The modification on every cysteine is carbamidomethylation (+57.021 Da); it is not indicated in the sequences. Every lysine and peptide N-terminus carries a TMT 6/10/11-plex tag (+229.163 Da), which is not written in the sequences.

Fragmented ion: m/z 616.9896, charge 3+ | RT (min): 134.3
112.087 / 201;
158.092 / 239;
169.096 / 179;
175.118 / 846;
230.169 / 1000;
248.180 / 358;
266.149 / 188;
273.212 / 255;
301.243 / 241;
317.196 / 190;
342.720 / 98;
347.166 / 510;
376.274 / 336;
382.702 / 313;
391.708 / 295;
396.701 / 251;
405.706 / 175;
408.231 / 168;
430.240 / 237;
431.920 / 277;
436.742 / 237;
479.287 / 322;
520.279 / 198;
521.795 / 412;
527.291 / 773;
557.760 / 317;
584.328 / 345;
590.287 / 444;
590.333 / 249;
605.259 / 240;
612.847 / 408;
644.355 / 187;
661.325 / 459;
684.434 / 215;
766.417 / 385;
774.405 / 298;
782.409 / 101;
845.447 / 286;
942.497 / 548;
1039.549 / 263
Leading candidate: RSSTPGGLGLS[+79.9663]PPASR
Confidence in the match: 90%
Other candidates: -
PTMs: phosphorylation on S11
Elemental formula: C72[13C]4H131N23[15N]O27P
Explained intensity: 43%
Cleavages seen: 6 of 15
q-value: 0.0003
Stretches of unproven order: R1-G6, L8-G9, L10-S11, P13-S15
Annotated peaks: Imm-R-NH3 at 112.087 | y1-NH3 at 158.092 | y1 at 175.118 | whole tag at 230.169 | int. PPA at 266.149 | b6++ at 408.231 | y4 at 430.240 | b7++ at 436.742 | b9++ at 521.795 | y5 at 527.291 | precursor-H3PO4+++ at 584.328 | b11-H3PO4++ at 612.847 | b4-NH3 at 644.355 | y8-H3PO4 at 766.417

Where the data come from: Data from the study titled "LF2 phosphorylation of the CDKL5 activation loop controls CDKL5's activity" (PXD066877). The sample derives from Chlamydomonas reinhardtii. Conditions of this sample: method: TMT 6-plex, Q Exactive Plus. Proteolysis: trypsin. MS/MS fragmentation: HCD.